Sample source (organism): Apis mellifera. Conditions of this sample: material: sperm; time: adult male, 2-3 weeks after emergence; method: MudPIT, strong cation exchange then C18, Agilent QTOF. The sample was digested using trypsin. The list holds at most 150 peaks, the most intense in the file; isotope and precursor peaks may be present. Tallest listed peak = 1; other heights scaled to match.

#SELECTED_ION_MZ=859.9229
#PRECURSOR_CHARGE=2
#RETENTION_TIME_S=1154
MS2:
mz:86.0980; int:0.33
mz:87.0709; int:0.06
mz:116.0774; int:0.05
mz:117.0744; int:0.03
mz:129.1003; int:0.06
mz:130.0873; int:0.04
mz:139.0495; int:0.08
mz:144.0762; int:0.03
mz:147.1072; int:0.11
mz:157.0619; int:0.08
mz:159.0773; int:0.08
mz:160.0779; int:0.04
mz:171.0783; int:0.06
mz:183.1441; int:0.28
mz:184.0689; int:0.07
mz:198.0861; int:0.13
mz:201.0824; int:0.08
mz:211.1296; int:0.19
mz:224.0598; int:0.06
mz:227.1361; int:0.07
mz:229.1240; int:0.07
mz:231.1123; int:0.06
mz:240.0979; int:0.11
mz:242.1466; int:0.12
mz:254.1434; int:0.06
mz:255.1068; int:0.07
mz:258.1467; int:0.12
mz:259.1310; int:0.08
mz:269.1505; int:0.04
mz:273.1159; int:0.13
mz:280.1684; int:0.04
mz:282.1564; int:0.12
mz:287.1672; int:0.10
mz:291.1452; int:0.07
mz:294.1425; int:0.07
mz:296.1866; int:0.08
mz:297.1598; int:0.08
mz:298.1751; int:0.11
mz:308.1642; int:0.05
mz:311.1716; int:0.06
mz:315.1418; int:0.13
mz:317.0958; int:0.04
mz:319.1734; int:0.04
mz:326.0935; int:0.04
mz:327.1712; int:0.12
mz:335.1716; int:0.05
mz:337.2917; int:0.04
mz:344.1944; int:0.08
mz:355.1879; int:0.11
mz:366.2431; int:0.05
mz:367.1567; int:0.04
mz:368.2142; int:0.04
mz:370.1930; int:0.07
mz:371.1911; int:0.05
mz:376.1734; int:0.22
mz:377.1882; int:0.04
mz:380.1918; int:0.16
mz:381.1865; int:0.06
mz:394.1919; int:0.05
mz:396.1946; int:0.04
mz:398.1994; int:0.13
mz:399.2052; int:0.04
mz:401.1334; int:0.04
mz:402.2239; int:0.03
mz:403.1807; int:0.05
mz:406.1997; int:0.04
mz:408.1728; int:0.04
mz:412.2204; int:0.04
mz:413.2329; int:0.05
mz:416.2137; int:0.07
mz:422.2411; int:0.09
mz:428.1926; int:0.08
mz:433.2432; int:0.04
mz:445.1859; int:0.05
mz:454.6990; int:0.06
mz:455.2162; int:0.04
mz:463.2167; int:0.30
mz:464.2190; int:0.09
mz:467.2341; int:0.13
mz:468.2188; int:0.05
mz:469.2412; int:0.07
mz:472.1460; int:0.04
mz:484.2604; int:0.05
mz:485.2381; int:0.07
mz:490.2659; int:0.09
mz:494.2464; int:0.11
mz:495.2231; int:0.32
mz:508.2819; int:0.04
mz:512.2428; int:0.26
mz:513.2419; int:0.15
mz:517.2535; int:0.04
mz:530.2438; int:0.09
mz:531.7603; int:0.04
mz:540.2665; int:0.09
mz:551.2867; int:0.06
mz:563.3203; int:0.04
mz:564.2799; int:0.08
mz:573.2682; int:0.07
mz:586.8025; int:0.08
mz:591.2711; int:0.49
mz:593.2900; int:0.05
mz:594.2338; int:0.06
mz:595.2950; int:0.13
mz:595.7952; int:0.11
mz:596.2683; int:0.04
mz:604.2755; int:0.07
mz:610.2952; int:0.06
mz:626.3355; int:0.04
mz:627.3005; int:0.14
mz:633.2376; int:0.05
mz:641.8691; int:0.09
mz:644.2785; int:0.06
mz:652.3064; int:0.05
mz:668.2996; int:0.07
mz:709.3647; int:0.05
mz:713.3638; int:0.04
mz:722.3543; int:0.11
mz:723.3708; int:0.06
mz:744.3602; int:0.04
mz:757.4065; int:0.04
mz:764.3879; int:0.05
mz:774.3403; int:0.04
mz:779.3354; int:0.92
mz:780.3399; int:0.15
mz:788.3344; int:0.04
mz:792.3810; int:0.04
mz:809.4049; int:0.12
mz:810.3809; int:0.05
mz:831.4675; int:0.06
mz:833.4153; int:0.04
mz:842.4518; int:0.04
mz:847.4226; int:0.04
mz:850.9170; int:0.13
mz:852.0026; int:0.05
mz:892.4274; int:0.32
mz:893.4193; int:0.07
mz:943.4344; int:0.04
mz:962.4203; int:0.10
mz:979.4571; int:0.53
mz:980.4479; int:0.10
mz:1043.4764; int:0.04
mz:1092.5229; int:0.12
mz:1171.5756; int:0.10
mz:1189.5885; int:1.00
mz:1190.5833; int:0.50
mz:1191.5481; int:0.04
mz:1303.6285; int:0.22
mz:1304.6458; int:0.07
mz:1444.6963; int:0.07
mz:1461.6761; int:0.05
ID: SGLGTNPLSLGMGASGGDK
Probability correct: 99%
Modifications: none; Elemental formula: C70H119N21O27S; Mass error: +0.4 ppm; Bond coverage: 11 of 18; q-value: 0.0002; Measured neutral mass: 1717.831 Da; Termini: one end was not made by the enzyme; Order taken from the database: S1-L3, G4-T5, G11-M12, G13-A14, G16-D18
Assignments: 147.1072 y1, 376.1734 y4, 463.2167 y5, 591.2711 y7, 779.3354 y9, 892.4274 y10, 979.4571 y11, 1092.5229 y12, 1189.5885 y13, 595.2950 y13^2+, 1303.6285 y14, 652.3064 y14^2+, 1461.6761 y16, 258.1467 b3, 416.2137 b5, 530.2438 b6, 627.3005 b7, 129.1003 y1-H2O, 130.0873 y1-NH3, 445.1859 y5-H2O, 573.2682 y7-H2O, 962.4203 y11-NH3, 1171.5756 y13-H2O, 586.8025 y13-NH3^2+, 1444.6963 y16-NH3, 297.1598 b4-H2O, 398.1994 b5-H2O, 512.2428 b6-H2O, 610.2952 b7-NH3, 722.3543 b8-H2O, 723.3708 b8-NH3, 809.4049 b9-H2O, 810.3809 b9-NH3, 850.9170 p-H2O^2+, 159.0773 GT internal, 255.1068 GTN-H2O internal, 273.1159 GTN internal, 280.1684 PLS-H2O internal, 298.1751 PLS internal, 412.2204 NPLS internal, 86.0980 Imm-L/I, 399.2052 b5-H2O 13C, 464.2190 y5 13C, 513.2419 b6-H2O 13C, 595.7952 y13^2+ 13C, 780.3399 y9 13C, 893.4193 y10 13C, 980.4479 y11 13C, 1190.5833 y13 13C, 1304.6458 y14 13C